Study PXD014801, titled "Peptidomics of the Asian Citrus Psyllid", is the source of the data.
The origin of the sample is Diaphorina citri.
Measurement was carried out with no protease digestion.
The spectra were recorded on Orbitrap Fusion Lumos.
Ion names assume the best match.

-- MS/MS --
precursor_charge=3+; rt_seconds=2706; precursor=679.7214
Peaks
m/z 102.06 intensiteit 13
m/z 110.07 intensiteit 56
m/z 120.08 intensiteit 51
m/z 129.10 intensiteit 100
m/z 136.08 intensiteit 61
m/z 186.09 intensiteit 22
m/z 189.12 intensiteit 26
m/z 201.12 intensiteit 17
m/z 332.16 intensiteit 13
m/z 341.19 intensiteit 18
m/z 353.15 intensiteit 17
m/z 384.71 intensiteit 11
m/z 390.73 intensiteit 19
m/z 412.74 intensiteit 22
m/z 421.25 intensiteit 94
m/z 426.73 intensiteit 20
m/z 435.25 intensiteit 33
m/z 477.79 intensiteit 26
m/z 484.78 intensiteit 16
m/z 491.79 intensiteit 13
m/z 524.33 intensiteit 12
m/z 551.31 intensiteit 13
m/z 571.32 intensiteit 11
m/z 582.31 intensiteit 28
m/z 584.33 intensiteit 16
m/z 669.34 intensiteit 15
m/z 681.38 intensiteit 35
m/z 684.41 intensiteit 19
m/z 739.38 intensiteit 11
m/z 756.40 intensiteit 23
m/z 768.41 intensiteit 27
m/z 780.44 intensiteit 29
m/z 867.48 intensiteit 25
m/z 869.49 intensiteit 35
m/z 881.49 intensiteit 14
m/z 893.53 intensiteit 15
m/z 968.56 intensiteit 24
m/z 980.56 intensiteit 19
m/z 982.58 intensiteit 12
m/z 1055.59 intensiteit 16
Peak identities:
Imm-E	102.06
Imm-H	110.07
Imm-F	120.08
b2	186.09
y2	189.12
internal SPF	332.16
b8-NH3^2	426.73
b8^2	435.25
y9^2	484.78
b9^2	491.79
y5	524.33
b5	571.32
internal PFSLH	582.31
internal PFSLHV	681.38
b7-NH3	739.38
b7	756.40
b8	869.49
y9	968.56
b9	982.58
y10	1055.59
Candidate: ANKKENAIISPFSLHVVLG
Estimated confidence: probable, 90%
Modifications: none; Calculated monoisotopic mass: 2036.1419 Da; Explained intensity: 45%; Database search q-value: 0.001; Protein match: Serine protease inhibitor 3/4 isoform X1 (LOC103518206, A0A3Q0JCE8); Protein positions: 7-25; Order not shown by the fragments: A1-N2, K3-E5, N6-A7, P11-L14, H15-V17, L18-G19